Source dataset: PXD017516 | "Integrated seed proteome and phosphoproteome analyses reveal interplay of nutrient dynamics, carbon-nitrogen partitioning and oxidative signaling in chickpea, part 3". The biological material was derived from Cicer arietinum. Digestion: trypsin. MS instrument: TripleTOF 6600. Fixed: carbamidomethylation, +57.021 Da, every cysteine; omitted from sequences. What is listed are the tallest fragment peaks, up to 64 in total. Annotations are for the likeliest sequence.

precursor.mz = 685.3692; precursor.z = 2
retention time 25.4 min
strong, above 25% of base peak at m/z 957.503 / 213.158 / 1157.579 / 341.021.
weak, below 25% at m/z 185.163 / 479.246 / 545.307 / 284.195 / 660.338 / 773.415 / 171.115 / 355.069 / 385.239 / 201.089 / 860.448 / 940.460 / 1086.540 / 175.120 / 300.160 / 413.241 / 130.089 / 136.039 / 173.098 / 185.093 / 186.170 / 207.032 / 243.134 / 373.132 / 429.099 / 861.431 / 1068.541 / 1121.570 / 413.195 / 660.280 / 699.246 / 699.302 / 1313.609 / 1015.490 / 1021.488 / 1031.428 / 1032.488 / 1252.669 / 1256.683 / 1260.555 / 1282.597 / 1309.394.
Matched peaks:
- y1, 175.120
- internal PS, 185.093
- a2, 185.163
- internal AE, 201.089
- b2, 213.158
- b3, 284.195
- b4, 413.241
- y8^2+, 479.246
- y4, 545.307
- y5, 660.338
- y6, 773.415
- y7, 860.448
- y8-NH3, 940.460
- y8, 957.503
- y9-H2O, 1068.541
- y9, 1086.540
- y10, 1157.579
Match: LVAEPSIDEQIR
Probability correct: 99%
Also possible: none in contention
Modifications: none | Molecular formula: C59H100N16O21 | Calculated mass: 1368.7249 Da | Precursor error: -0.8 ppm | Explained intensity: 70% | Protein: Exportin-2 (LOC101492715, A0A1S2YVN1) | Species: Cicer arietinum | Precursor neutral mass: 1368.724 Da